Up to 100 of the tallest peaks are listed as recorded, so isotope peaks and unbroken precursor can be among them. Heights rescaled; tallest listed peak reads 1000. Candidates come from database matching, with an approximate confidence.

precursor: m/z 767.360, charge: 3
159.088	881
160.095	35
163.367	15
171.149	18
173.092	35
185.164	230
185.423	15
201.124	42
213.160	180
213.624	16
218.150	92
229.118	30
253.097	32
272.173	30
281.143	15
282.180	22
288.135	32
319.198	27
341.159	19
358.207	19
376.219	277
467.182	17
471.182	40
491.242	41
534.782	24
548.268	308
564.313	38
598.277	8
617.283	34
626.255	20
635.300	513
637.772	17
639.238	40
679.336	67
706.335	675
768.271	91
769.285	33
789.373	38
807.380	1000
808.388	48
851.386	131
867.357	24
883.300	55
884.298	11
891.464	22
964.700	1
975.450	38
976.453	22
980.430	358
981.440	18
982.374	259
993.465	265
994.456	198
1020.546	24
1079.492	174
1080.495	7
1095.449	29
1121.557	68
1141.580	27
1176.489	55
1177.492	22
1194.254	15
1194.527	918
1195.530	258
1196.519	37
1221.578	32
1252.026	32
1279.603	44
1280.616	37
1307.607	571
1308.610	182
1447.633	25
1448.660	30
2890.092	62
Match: LVVDHDGDEVDLWTASGDGTAK [firm]
Mods: none
Chemical formula: C98H150N26O38
Explained intensity: 73%
Cleavages seen: 16 of 21
Protein match: Uncharacterized protein (SMACR_00001, A0A8S8ZK00)
Organism: Sordaria macrospora
Explained peaks: 218.150 [y_2] | 319.198 [y_3] | 376.219 [y_4] | 491.242 [y_5] | 548.268 [y_6] | 635.300 [y_7] | 706.335 [y_8] | 807.380 [y_9] | 993.465 [y_10] | 1221.578 [y_12] | 213.160 [b_2] | 564.313 [b_5] | 679.336 [b_6] | 851.386 [b_8] | 980.430 [b_9] | 1079.492 [b_10] | 1194.527 [b_11] | 1307.607 [b_12] | 201.124 [y_2-NH3] | 358.207 [y_4-H2O] | 617.283 [y_7-H2O] | 789.373 [y_9-H2O] | 975.450 [y_10-H2O] | 185.164 [a_2] | 173.092 [TA internal] | 229.118 [EV internal] | 288.135 [WT internal] | 808.388 [y_9 isotope] | 976.453 [y_10-H2O isotope] | 981.440 [b_9 isotope] | 1080.495 [b_10 isotope] | 1195.530 [b_11 isotope] | 1308.610 [b_12 isotope]

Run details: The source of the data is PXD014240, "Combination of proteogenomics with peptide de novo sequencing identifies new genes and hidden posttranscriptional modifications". The biological material was derived from Sordaria macrospora. The sample: strain: R19027 (wild type); genotype: wild type; genome: PRJNA391581; material: mycelium; time: 7 days; medium: BMM liquid medium; method: trypsin digestion, pH 8. Proteins were proteolysed with trypsin.